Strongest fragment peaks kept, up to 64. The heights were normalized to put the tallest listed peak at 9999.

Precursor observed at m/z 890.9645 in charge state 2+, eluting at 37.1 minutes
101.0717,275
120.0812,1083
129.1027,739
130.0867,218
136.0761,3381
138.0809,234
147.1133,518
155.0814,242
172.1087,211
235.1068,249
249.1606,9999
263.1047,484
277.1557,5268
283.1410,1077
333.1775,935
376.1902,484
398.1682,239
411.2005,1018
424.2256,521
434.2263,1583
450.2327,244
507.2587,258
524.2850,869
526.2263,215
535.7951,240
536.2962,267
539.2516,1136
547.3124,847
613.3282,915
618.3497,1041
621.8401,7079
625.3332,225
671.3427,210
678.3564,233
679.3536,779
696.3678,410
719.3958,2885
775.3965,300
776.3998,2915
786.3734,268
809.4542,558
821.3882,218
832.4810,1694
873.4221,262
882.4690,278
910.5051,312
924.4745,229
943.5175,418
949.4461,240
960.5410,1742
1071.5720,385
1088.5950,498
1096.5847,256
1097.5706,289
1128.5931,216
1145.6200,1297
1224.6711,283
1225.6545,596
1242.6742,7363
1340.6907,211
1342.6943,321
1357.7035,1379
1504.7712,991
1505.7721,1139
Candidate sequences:
1) YIFDPGQQITALTGEK (0.99)
Explained intensity: 88%
Bonds covered: 14 of 15
Source protein: Carbohydrate kinase, PfkB family (DVU_0988, Q72DE1)
Position in protein: 163-178
Protein's organism: Nitratidesulfovibrio vulgaris
Measured neutral mass: 1779.914 Da
Residues the ladder does not order: Y1-I2
Peak annotations: a2 = 249.16, y12 = 1242.67, y12^2 = 621.84, b2 = 277.16, Imm-Y = 136.08, y7 = 719.40, y9 = 960.54, y8 = 832.48, y4 = 434.23, y13 = 1357.70, y11 = 1145.62, b14 = 1505.77, b4 = 539.25, Imm-F = 120.08, PGQ internal = 283.14, y6 = 618.35, PGQQ internal = 411.20, y14 = 1504.77, y3 = 333.18, y12-NH3^2 = 613.33, PGQQI internal = 524.29, y5 = 547.31, y13^2 = 679.35, y1-H2O = 129.10, y12-NH3 = 1225.65, b3 = 424.23, y1 = 147.11, y10 = 1088.60, FD internal = 263.10, IFD internal = 376.19, y9-NH3 = 943.52, y10-NH3 = 1071.57, y12-H2O = 1224.67, Imm-Q = 101.07, y10-H2O^2 13C = 536.30, FD-CO internal = 235.11, PG internal = 155.08, y10-H2O^2 = 535.80, b8 = 949.45, DPGQ internal = 398.17, PGQQIT internal = 625.33, y1-NH3 = 130.09, b7 = 821.39, y11-NH3 = 1128.59

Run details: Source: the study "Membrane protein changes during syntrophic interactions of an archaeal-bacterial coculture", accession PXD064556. Species listed for the study: Nitratidesulfovibrio vulgaris str. Hildenborough and Methanococcus maripaludis S2. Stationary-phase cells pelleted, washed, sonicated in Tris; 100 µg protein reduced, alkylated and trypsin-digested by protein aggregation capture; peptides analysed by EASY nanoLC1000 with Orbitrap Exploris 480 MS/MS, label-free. Sample details: material: whole cells; medium: CCMA medium, anaerobic, 37 °C; time: stationary phase. Protein digestion was performed with trypsin. Measured on Orbitrap Exploris 480 (HCD).